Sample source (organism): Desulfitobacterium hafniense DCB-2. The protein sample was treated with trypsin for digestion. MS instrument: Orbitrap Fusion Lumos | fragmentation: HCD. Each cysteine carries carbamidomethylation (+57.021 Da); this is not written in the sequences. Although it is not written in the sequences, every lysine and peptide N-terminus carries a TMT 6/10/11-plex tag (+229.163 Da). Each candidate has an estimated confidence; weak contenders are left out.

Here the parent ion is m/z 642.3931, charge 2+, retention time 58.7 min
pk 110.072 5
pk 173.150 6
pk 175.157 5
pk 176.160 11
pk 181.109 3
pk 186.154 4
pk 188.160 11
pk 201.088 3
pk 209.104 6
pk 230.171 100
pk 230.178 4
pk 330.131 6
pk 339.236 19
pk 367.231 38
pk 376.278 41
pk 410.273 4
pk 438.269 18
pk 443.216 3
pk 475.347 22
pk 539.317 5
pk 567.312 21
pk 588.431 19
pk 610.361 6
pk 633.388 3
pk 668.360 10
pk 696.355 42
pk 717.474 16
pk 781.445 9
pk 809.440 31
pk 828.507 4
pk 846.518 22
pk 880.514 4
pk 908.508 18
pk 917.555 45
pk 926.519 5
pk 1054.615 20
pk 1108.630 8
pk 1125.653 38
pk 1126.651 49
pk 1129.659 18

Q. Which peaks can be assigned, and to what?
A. y1 = 376.278; y2 = 475.347; y3 = 588.431; y4 = 717.474; y5 = 846.518; y6 = 917.555; b1 = 367.231; b2 = 438.269; b3 = 567.312; b4 = 696.355; b5 = 809.440; b6 = 908.508; y5-H2O = 828.507; a1 = 339.236; a2 = 410.273; a3 = 539.317; a4 = 668.360; a5 = 781.445; a6 = 880.514; prec-H2O++ = 633.388; internal AE = 201.088; internal AEE = 330.131; internal AEEL = 443.216; immonium H = 110.072; intact tag = 230.171

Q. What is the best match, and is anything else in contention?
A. HAEELVK
Conf.: confident

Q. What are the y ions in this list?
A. y1, y2, y3, y4, y5 and y6.

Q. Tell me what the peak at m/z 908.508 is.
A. Assignment for m/z 908.508: b6, i.e. the first 6 residues (HAEELV), charge 1+.

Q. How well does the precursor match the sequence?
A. By calculation the m/z is 642.3898, which means an error of +5.1 ppm.